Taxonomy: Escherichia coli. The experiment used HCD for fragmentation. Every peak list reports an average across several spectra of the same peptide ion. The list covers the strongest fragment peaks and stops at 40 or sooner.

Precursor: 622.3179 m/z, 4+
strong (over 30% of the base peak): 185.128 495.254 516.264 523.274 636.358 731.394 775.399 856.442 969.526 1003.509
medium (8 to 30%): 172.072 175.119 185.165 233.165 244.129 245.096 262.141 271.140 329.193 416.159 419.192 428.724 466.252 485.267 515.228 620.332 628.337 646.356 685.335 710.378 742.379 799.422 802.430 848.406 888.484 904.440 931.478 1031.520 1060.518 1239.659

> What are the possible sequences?
VGFDKVEIDPM[+15.9949]GNVLGYIGHGPR - 99%

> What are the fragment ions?
172.072 = internal-GN, 175.119 = y1, 244.129 = internal-DK, 245.096 = internal-PM[+15.9949], 262.141 = y5++, 271.140 = internal-GNV, 329.193 = y3, 416.159 = internal-PM[+15.9949]GN, 419.192 = b4, 428.724 = y8++, 466.252 = y4, 485.267 = y9++, 495.254 = y14+++, 515.228 = internal-PM[+15.9949]GNV, 523.274 = y5, 620.332 = y12++, 636.358 = y6, 646.356 = b6, 685.335 = y13-NH3++, 710.378 = y14-CH4SO++, 742.379 = y14++, 775.399 = b7, 799.422 = y7, 856.442 = y8, 888.484 = b8, 969.526 = y9, 1003.509 = b9, 1239.659 = y12

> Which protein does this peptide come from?
Uncharacterized protein YgeY (ygeY, P65807), residues 52 to 74.

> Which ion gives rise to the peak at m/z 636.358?
The signal at m/z 636.358 is annotated y6: the last 6 residues (IGHGPR), charge 1+.